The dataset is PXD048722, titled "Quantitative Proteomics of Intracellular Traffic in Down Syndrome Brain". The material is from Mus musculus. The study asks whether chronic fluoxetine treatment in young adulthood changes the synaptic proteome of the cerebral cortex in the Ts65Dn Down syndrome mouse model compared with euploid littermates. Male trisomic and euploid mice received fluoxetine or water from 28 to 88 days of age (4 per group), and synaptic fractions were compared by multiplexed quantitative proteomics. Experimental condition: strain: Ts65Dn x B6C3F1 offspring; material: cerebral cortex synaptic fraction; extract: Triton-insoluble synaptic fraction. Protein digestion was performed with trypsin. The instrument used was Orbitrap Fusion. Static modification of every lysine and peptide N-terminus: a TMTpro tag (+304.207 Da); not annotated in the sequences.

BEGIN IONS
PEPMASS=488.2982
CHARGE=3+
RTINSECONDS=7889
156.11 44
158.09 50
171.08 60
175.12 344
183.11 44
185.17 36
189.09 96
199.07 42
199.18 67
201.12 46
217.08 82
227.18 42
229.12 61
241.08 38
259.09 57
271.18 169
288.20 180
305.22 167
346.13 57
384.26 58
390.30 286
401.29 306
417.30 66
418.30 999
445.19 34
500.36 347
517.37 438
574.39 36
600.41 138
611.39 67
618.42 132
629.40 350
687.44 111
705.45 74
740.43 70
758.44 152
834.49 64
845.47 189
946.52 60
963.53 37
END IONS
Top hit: IVTSEEVIIR
Posterior probability: 0.99
Other contenders: n/a
Theoretical neutral mass: 1461.8727 Da
Error: +0.0 ppm
Share of listed intensity explained: 97%
Protein match: Neuroplastin (Nptn, P97300)
Measured neutral mass: 1461.873 Da
Order not shown by the fragments: none
Peak assignments:
  158.09 y1-NH3
  171.08 internal-TS-H2O
  175.12 y1
  183.11 internal-VT-H2O
  189.09 internal-TS
  199.07 internal-SE-H2O
  199.18 internal-II-CO
  201.12 internal-VT
  217.08 internal-SE
  227.18 internal-II
  229.12 internal-EV
  241.08 internal-EE-H2O
  259.09 internal-EE
  271.18 y2-NH3
  288.20 y2
  305.22 intact tag
  346.13 internal-SEE
  384.26 y3-NH3
  390.30 a1
  401.29 y3
  418.30 b1
  445.19 internal-SEEV
  500.36 y4
  517.37 b2
  600.41 b3-H2O
  611.39 y5-H2O
  618.42 b3
  629.40 y5
  687.44 b4-H2O
  705.45 b4
  740.43 y6-H2O
  758.44 y6
  834.49 b5
  845.47 y7
  946.52 y8
  963.53 b6